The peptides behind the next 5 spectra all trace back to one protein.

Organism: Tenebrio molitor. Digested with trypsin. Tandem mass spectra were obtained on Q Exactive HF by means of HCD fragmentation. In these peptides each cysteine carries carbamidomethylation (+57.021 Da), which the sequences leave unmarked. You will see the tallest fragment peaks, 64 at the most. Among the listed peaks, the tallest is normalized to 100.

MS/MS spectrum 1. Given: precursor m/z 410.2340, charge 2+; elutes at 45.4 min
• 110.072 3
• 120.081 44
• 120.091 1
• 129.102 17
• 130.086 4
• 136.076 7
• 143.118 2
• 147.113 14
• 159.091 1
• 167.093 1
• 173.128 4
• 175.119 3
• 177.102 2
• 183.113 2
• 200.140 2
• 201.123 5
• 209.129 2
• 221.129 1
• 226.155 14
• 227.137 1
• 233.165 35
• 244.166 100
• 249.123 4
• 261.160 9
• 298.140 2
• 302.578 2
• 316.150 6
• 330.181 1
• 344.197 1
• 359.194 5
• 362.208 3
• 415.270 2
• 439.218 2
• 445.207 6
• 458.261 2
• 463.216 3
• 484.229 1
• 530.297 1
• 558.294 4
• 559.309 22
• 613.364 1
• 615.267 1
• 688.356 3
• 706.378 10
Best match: LFTVDPK [confident]
Ions assigned: immonium F at 120.081 | y1-H2O+ at 129.102 | y1-NH3+ at 130.086 | y1+ at 147.113 | internal TV-CO at 173.128 | internal TV-H2O at 183.113 | internal TV at 201.123 | internal FT-CO at 221.129 | y2-H2O+ at 226.155 | y2-NH3+ at 227.137 | a2+ at 233.165 | y2+ at 244.166 | internal FT at 249.123 | b2+ at 261.160 | internal TVD-H2O at 298.140 | internal TVD at 316.150 | b3-H2O+ at 344.197 | y3+ at 359.194 | b3+ at 362.208 | y4+ at 458.261 | internal FTVD at 463.216 | b5-H2O+ at 558.294 | y5+ at 559.309 | y6+ at 706.378

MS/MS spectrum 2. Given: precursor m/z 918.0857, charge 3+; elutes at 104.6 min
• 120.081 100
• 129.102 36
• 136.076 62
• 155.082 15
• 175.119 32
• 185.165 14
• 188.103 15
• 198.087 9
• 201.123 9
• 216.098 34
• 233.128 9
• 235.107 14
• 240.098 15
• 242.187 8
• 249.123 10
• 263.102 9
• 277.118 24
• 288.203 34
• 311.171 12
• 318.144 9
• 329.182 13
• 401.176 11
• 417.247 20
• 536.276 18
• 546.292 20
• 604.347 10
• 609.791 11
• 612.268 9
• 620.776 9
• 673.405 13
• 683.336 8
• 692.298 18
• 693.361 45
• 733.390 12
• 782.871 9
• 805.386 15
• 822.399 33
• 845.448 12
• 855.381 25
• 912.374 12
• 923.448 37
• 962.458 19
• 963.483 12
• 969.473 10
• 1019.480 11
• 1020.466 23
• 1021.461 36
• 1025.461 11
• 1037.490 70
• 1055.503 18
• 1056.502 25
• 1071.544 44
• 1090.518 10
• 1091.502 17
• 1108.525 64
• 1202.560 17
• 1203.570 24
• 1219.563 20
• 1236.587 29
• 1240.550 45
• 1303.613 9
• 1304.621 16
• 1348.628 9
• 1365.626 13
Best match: NTLKFENDYDFEQANTEFEELR [confident]
Ions assigned: immonium F at 120.081 | immonium Y at 136.076 | y1+ at 175.119 | a2+ at 188.103 | b2-H2O+ at 198.087 | b2+ at 216.098 | internal DF-CO at 235.107 | internal LK at 242.187 | internal FE-CO at 249.123 | internal DF at 263.102 | internal FE at 277.118 | y2+ at 288.203 | b3-H2O+ at 311.171 | b3+ at 329.182 | y3+ at 417.247 | y4+ at 546.292 | b5+ at 604.347 | y10-H2O++ at 609.791 | b10-NH3++ at 612.268 | b10++ at 620.776 | y5+ at 693.361 | b6+ at 733.390 | y6+ at 822.399 | y7+ at 923.448 | b8+ at 962.458 | y8-H2O+ at 1019.480 | y8-NH3+ at 1020.466 | y8+ at 1037.490 | y9-H2O+ at 1090.518 | y9-NH3+ at 1091.502 | y9+ at 1108.525 | y10-NH3+ at 1219.563 | y10+ at 1236.587 | b10+ at 1240.550 | y11+ at 1365.626

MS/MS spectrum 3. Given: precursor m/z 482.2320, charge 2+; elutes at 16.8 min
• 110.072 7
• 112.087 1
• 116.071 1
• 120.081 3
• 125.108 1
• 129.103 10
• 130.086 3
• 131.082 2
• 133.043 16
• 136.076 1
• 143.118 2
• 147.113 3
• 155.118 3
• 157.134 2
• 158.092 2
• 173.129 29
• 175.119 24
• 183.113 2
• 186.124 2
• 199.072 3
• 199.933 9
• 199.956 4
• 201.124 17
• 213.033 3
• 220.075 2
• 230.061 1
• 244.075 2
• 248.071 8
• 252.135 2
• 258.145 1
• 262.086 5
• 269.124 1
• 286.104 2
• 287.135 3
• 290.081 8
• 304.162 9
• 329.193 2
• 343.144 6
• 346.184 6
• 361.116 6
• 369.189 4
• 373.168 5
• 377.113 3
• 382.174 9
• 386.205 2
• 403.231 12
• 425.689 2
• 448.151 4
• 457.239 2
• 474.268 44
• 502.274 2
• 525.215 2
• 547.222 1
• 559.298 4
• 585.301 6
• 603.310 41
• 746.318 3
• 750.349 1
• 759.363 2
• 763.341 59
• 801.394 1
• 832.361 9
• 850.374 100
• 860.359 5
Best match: ISCEAVER [confident]
Ions assigned: immonium R-NH3 at 112.087 | immonium C(cam) at 133.043 | y1-NH3+ at 158.092 | a2+ at 173.129 | y1+ at 175.119 | b2-H2O+ at 183.113 | b2+ at 201.124 | internal SC-CO at 220.075 | internal SC-H2O at 230.061 | internal SC at 248.071 | internal CE-CO at 262.086 | y2-NH3+ at 287.135 | internal CE at 290.081 | y2+ at 304.162 | b3-H2O+ at 343.144 | internal CEA at 361.116 | y6-H2O++ at 373.168 | internal SCE at 377.113 | y6++ at 382.174 | y3-NH3+ at 386.205 | y3+ at 403.231 | y7++ at 425.689 | internal SCEA at 448.151 | y4-NH3+ at 457.239 | y4+ at 474.268 | y5-H2O+ at 585.301 | y5+ at 603.310 | y6-NH3+ at 746.318 | y6+ at 763.341 | y7-H2O+ at 832.361 | y7+ at 850.374

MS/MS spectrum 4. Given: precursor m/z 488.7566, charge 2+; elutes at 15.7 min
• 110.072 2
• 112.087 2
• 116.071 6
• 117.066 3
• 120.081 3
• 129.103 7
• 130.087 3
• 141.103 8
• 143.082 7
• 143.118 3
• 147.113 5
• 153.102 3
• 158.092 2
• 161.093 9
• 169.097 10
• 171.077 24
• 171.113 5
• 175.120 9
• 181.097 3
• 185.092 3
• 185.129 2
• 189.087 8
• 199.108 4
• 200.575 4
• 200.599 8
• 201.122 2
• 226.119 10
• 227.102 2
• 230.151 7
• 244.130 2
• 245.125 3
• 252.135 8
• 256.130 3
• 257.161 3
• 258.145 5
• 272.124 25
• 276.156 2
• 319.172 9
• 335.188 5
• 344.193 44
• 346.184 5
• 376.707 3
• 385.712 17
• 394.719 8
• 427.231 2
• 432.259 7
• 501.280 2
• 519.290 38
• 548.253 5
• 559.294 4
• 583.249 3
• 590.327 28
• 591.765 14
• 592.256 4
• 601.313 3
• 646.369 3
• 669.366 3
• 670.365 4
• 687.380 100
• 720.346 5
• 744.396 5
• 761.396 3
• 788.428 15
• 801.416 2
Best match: STTPASLGSR [confident]
Ions assigned: immonium R-NH3 at 112.087 | internal PA-CO at 141.103 | internal LG-CO at 143.118 | y1-NH3+ at 158.092 | a2+ at 161.093 | internal PA at 169.097 | b2-H2O+ at 171.077 | internal LG at 171.113 | y1+ at 175.120 | internal TP-H2O at 181.097 | b2+ at 189.087 | internal TP at 199.108 | internal SL at 201.122 | y2-NH3+ at 245.125 | internal PAS at 256.130 | internal SLG at 258.145 | b3-H2O+ at 272.124 | y3+ at 319.172 | y7-H2O++ at 335.188 | y7++ at 344.193 | y8-H2O++ at 385.712 | y8++ at 394.719 | y4+ at 432.259 | y5-H2O+ at 501.280 | y5+ at 519.290 | y6+ at 590.327 | y7-H2O+ at 669.366 | y7+ at 687.380 | y8+ at 788.428

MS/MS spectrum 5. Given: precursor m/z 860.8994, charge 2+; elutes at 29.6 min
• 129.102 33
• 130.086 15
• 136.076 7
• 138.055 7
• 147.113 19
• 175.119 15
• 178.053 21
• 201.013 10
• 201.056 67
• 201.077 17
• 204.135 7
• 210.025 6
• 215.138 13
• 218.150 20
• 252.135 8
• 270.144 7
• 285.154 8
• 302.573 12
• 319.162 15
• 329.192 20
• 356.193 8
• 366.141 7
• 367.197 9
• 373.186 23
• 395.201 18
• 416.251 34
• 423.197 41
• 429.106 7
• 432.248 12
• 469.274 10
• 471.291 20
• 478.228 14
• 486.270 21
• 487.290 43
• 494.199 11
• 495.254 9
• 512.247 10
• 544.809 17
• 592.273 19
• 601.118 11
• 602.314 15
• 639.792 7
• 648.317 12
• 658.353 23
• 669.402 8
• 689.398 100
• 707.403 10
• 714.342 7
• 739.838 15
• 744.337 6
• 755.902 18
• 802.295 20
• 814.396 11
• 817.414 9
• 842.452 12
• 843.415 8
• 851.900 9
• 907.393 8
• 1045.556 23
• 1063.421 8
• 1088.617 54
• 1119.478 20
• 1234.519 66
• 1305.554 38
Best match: IECGQRYPDDAPTAK [confident]
Ions assigned: y1-H2O+ at 129.102 | y1-NH3+ at 130.086 | immonium Y at 136.076 | y1+ at 147.113 | a2+ at 215.138 | y2+ at 218.150 | internal APT-H2O at 252.135 | internal APT at 270.144 | y4+ at 416.251 | y5-H2O+ at 469.274 | y5+ at 487.290 | y6+ at 602.314 | y13++ at 739.838 | b6+ at 744.337 | y8+ at 814.396 | p-H2O++ at 851.900 | b9+ at 1119.478 | b10+ at 1234.519 | b11+ at 1305.554

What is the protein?
Lsm14-like N-terminal domain-containing protein (GEV33_009225, A0A8J6HG69).

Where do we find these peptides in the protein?
IECGQRYPDDAPTAK (277-291), LFTVDPK (406-412), STTPASLGSR (570-579), NTLKFENDYDFEQANTEFEELR (697-718), ISCEAVER (773-780).

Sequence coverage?
They cover 7% of the protein, 62 of its 881 residues.